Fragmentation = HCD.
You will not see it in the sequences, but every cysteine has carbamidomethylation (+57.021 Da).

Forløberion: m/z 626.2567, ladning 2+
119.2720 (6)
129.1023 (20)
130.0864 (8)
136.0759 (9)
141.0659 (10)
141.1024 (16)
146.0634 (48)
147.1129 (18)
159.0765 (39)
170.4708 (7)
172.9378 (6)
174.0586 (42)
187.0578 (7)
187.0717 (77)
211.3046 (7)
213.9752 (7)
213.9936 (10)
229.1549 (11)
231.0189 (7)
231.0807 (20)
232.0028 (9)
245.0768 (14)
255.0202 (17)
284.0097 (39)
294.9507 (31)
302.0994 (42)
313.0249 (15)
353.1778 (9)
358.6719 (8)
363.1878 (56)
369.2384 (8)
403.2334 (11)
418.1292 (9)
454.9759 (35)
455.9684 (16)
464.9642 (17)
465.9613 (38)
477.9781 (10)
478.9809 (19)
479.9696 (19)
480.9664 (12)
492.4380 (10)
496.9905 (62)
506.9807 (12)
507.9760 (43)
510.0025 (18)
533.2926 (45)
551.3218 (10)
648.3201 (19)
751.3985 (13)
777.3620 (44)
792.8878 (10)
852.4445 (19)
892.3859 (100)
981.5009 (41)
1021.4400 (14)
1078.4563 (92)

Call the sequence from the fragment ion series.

The precursor is at m/z 626.2567, its charge is 2+, and its neutral mass is 1250.499 Da.

y ions read from the C-terminal end; the starting point is water plus a proton (19.018):
y1 147.1129: +128.0951 = K
y3 363.1878: +216.0749 = a gap, perhaps D + T, or E + S
y5 533.2926: +170.1048 = a gap, perhaps A + V, or G + L/I
y6 648.3201: +115.0275 = D
y7 777.3620: +129.0419 = E
y8 892.3859: +115.0239 = D
y9 1021.4400: +129.0541 = E
y10 1078.4563: +57.0163 = G
Between the last y ion and the whole peptide (MH+): 173.05 = M with the terminal +42.01

b-ion ladder, read starting at the N-terminus, from a single proton (1.007):
b1 174.0586: +173.0513 = M with the terminal +42.01
b2 231.0807: +57.0221 = G

Partial sequence: [+42.0106]-MGEDED[gap 170.1048][gap 216.0749]K.

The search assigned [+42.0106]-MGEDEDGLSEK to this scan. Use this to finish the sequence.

Gap 170.1048 -> GL (170.106)
Gap 216.0749 -> SE (216.075)
Calculated mass 1250.497 Da; observed 1250.499 Da.

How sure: high
Fragment ions: 147.1129: y1, 363.1878: y3, 533.2926: y5, 648.3201: y6, 777.3620: y7, 892.3859: y8, 1021.4400: y9, 1078.4563: y10, 174.0586: b1, 231.0807: b2, 129.1023: y1-H2O, 130.0864: y1-NH3, 146.0634: a1, 302.0994: int GED